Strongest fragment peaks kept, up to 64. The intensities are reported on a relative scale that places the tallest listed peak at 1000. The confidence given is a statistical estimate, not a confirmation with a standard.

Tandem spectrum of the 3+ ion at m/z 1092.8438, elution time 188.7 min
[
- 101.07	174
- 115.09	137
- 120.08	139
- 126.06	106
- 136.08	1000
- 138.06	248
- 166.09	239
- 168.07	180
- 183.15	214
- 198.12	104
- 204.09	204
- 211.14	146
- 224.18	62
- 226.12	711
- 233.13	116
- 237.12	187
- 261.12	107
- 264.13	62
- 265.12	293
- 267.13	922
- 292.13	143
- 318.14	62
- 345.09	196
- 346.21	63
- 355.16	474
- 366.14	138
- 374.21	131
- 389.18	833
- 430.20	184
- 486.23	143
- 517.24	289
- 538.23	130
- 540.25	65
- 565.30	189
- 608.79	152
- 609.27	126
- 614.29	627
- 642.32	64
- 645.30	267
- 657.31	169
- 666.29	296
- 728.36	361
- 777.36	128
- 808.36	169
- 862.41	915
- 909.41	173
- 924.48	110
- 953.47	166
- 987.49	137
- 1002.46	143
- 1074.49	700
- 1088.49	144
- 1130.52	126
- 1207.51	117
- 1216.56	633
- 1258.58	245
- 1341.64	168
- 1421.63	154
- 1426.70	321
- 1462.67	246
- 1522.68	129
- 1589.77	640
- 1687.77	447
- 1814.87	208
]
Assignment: GYGPYQPVPEQPLYPQPYQPQYQQYTF
Confidence in the match: 0.90
Molecular formula: C157H210N34O44; Precursor mass error: -4.4 ppm; Bonds covered: 11 of 26; Protein match: Statherin (STATH, P02808); Protein positions: 36-62; Residues whose order the peaks leave open: G1-Y5, P7-V8, P9-Q11, P12-L13, P15-Q16, P17-Q19, P20-Q24
Identified fragments:
101.07 immonium Q
120.08 immonium F
136.08 immonium Y
166.09 y1
183.15 int PL-28
198.12 int QP-28
211.14 int PL
226.12 int QP
233.13 int PY-28
237.12 int YT-28
261.12 int PY
264.13 int YQ-28
265.12 int YT
267.13 y2
292.13 int YQ
318.14 int YGP
355.16 int PEQ
374.21 int PLY
389.18 int PYQ
430.20 y3
486.23 int PYQP
517.24 int QPYQ
538.23 b5
540.25 y4-18
565.30 int PEQPL
614.29 int PQPYQ
645.30 int PQYQQ
666.29 b6
728.36 int PEQPLY
777.36 int PYQPQY
808.36 int PQYQQY
862.41 b8
1074.49 y8
1216.56 b11
1426.70 b13
1462.67 y11
1589.77 b14
1687.77 y13
1814.87 b16

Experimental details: organism=Homo sapiens. Sample details: material: cells; strain: 143B.TK- and its rho0 derivative (mixed); method: SILAC labelling, Q Exactive; silac mix: rho0 cells versus parental 143B.TK- cells; extract: TiO2 phosphopeptide enrichment. For these spectra the fragmentation method was HCD.